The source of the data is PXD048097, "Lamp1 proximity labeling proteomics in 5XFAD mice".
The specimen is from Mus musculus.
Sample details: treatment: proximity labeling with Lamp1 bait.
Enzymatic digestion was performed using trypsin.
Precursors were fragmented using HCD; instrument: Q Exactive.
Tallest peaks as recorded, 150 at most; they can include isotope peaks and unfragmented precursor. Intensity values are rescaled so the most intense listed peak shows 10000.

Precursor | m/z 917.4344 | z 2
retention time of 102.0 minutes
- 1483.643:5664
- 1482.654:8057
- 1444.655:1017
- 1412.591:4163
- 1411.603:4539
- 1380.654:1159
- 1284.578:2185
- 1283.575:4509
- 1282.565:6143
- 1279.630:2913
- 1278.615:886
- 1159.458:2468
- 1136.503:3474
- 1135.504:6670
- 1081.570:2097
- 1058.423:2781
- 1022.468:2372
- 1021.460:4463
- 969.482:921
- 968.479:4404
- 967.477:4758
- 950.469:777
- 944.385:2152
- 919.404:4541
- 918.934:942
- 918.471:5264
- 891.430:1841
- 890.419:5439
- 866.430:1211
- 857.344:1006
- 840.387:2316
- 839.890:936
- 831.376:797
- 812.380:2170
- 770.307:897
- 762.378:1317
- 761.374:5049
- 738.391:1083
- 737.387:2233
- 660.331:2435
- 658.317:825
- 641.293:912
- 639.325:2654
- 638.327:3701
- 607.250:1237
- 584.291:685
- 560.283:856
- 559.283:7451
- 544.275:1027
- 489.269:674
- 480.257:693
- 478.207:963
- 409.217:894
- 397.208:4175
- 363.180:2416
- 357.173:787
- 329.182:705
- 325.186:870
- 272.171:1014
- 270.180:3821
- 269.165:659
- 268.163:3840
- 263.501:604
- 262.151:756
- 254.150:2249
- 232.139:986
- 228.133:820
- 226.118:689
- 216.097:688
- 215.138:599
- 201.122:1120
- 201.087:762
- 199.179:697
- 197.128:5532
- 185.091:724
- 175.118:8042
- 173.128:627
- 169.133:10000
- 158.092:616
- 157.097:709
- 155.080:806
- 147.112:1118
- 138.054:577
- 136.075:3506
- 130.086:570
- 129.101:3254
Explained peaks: 175.118 y1, 262.151 y2, 409.217 y3, 480.257 y4, 638.327 y6, 737.387 y7, 866.430 y8, 967.477 y9, 607.250 b6, 158.092 y1-NH3, 950.469 y9-NH3, 639.325 y6 13C, 738.391 y7 13C, 968.479 y9 13C, 969.482 y9 13C2
Candidate peptides:
* STTTTDM(ox)ITEVGTAFSR (99%)
Calculated mass: 1832.8462 Da
Bond coverage: 9 of 16
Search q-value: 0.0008
Source protein: ATP-dependent (S)-NAD(P)H-hydrate dehydratase (Naxd, Q9CZ42)
Species: Mus musculus